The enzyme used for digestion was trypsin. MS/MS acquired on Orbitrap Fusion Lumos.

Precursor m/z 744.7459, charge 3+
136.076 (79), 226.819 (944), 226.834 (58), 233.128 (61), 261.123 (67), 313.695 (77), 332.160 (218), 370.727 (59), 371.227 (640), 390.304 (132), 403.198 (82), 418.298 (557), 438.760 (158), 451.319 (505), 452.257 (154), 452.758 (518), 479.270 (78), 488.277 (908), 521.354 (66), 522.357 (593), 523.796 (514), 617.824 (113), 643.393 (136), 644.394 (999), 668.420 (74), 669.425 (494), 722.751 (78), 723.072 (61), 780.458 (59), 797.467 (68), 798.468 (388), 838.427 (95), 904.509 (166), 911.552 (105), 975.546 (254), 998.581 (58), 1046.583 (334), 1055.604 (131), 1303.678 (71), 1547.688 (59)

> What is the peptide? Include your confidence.
[TMTpro]-IPEPYAAMGSLEFAK[TMTpro]
Match confidence: secure, 99%

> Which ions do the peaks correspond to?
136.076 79 imm(Y)
226.819 944 unknown
226.834 58 unknown
233.128 61 internal-PY-CO
261.123 67 internal-PY
313.695 77 unknown
332.160 218 internal-PYA
370.727 59 unknown
371.227 640 unknown
390.304 132 a1
403.198 82 internal-PYAA
418.298 557 b1
438.760 158 unknown
451.319 505 y1
452.257 154 unknown
452.758 518 unknown
479.270 78 unknown
488.277 908 unknown
521.354 66 unknown
522.357 593 y2
523.796 514 unknown
617.824 113 unknown
643.393 136 unknown
644.394 999 b3
668.420 74 unknown
669.425 494 y3
722.751 78 unknown
723.072 61 unknown
780.458 59 y4-H2O
797.467 68 unknown
798.468 388 y4
838.427 95 unknown
904.509 166 b5
911.552 105 y5
975.546 254 b6
998.581 58 y6
1046.583 334 b7
1055.604 131 y7
1303.678 71 b10-H2O
1547.688 59 unknown